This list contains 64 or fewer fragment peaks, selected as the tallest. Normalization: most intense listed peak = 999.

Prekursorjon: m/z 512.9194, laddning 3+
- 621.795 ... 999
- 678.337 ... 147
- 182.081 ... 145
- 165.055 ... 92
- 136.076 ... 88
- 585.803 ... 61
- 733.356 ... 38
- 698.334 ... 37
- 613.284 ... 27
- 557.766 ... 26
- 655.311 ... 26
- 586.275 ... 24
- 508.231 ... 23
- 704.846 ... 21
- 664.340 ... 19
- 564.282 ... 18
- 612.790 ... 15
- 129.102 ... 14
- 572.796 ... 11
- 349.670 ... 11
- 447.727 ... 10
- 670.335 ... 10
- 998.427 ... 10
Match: AGVGERTREGNDLY
Assignment confidence: strong, 90%
Precursor error: +2.3 ppm; Share of listed intensity explained: 81%; Backbone bonds with an ion: 6 of 13; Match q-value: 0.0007; Source protein: ATP synthase F(1) complex subunit beta, mitochondrial (ATP5F1B, P06576); Species: Homo sapiens; Neutral mass: 1535.736 Da
Fragment matches: 136.076 [immonium Y], 182.081 [y_1+], 564.282 [b_11++], 612.790 [b_12-H2O++], 613.284 [b_12-NH3++], 621.795 [b_12++], 655.311 [y_11++], 678.337 [b_13++], 704.846 [y_12++], 733.356 [y_13++]

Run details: The sample originates from Homo sapiens. Peptides analyzed as is, no protease digest. The spectra come from Orbitrap Fusion Lumos, and fragmentation was by HCD.